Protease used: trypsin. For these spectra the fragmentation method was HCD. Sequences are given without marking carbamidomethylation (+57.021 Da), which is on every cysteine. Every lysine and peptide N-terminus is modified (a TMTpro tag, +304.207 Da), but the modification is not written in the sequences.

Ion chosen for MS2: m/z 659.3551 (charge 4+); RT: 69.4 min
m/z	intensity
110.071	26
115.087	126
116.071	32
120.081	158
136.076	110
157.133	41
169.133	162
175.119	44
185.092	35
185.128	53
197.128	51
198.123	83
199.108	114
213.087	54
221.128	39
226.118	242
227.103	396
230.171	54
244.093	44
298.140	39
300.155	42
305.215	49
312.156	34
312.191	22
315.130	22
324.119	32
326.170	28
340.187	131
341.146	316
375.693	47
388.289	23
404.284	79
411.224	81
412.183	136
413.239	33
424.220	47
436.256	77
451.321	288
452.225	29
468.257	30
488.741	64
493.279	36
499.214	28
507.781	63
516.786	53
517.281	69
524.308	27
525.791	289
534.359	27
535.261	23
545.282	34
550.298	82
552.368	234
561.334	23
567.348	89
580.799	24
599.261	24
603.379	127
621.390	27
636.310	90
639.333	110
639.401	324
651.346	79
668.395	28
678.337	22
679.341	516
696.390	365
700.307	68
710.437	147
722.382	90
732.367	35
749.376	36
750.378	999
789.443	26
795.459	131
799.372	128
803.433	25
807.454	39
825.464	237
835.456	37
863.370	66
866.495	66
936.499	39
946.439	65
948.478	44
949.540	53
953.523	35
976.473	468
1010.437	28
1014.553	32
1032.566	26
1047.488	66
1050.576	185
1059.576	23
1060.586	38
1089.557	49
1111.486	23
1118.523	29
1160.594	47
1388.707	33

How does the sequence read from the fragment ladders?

The precursor has m/z 659.3551 and charge 4+, which gives a neutral mass of 2633.391 Da.

The y series goes from the C-terminus, and its starting value is water plus a proton (19.018):
y1 451.321: +432.303 = K(+304.21)
y2 552.368: +101.047 = T
y3 639.401: +87.033 = S
y4 710.437: +71.036 = A
y5 825.464: +115.027 = D
y6 953.523: +128.059 = Q
y7 1050.576: +97.053 = P
Between the last y ion and the whole peptide (MH+): 1583.82 = unidentified residues

b series, reading in from the N-terminus, initial value a proton (1.007):
b1 436.256: +435.249 = M with the terminal +304.21
b2 493.279: +57.023 = G
b3 550.298: +57.019 = G
b4 679.341: +129.043 = E
b5 750.378: +71.037 = A
b7 976.473: +226.095 = possibly E + P (order not shown)
b8 1089.557: +113.084 = L/I
b9 1160.594: +71.037 = A
b11 1388.707: +228.113 = possibly D + L/I, or E + V, or M + P (order not shown)

Between the cleavages of b 1388.707 and y 1050.576, by the precursor mass: 196.12 = possibly P + V (order not shown)

These steps get as far as MGGEA[gap 226.095]LA[gap 228.113][gap 196.12]PQDASTK, leaving the gaps open. Leu and Ile weigh the same, so both are written L.

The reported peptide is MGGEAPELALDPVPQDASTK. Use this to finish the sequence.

- PE: calculated 226.095, observed 226.095
- LD: calculated 228.111, observed 228.113
- PV: calculated 196.121, observed 196.12
The peptide's calculated mass is 2633.387 Da.

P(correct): 99%
Peaks accounted for:
ion	m/z
y1	451.321
y2	552.368
y3	639.401
y4	710.437
y5	825.464
y5 2+	413.239
y6	953.523
y7	1050.576
y7 2+	525.791
b1	436.256
b2	493.279
b3	550.298
b4	679.341
b5	750.378
b7	976.473
b8	1089.557
b9	1160.594
b11	1388.707
y2-H2O	534.359
y3-H2O	621.390
y5-H2O	807.454
y6-NH3	936.499
y6-H2O 2+	468.257
y7-H2O	1032.566
y7-H2O 2+	516.786
y7-NH3 2+	517.281
b5-H2O	732.367
a4	651.346
a5	722.382
a7	948.478
LA-CO internal	157.133
PV-CO internal	169.133
DP-CO internal	185.092
LA internal	185.128
PV internal	197.128
PQ-CO internal	198.123
PE-CO internal	199.108
DP internal	213.087
PQ internal	226.118
PE internal	227.103
QD internal	244.093
EAP internal	298.140
ALD internal	300.155
DPV internal	312.156
QDA internal	315.130
LDP internal	326.170
PEL internal	340.187
PQD internal	341.146
APEL internal	411.224
PQDA internal	412.183
PQDAS internal	499.214
PELAL internal	524.308
PELALD internal	639.333
whole tag	305.215